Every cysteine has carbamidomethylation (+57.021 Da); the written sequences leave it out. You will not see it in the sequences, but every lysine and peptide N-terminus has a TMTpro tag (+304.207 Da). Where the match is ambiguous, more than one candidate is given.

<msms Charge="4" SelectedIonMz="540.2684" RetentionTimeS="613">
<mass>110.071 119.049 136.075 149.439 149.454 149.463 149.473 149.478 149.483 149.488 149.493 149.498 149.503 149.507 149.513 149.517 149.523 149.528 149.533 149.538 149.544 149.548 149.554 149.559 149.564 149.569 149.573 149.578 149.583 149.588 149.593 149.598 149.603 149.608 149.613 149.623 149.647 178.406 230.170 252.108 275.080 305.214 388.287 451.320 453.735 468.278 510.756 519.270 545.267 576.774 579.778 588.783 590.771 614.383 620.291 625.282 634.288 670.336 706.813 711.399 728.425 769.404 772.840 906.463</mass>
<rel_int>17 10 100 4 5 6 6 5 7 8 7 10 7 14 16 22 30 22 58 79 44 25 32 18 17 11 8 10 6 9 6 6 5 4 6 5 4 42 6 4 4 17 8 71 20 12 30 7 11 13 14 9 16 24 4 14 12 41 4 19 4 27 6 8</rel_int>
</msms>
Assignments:
451.320,y_1 +K
614.383,y_2 +Y
728.425,y_3 +N
468.278,b_1 +Y
670.336,b_3 +SD
769.404,b_4 +V
906.463,b_5 +H
453.735,b_5++
510.756,b_6++ +N
590.771,b_7++ +C
634.288,b_8++ +S
772.840,b_10++ +YN
711.399,y_3-NH3
625.282,b_8-H2O++
706.813,b_9-H2O++
110.071,imm(H)
136.075,imm(Y)
305.214,intact tag
Proposed sequence: YSDVHNCSYNYK, probability 0.99
Mods: only the fixed ones
Monoisotopic mass: 2157.0446 Da
Bond coverage: 10 of 11
Taxon: Homo sapiens
Residues the ladder does not order: S2-D3

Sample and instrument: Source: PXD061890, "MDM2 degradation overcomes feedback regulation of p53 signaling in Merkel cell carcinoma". Organism(s): Homo sapiens. The protein sample was treated with trypsin for digestion. Data were collected with HCD fragmentation on Orbitrap Fusion Lumos.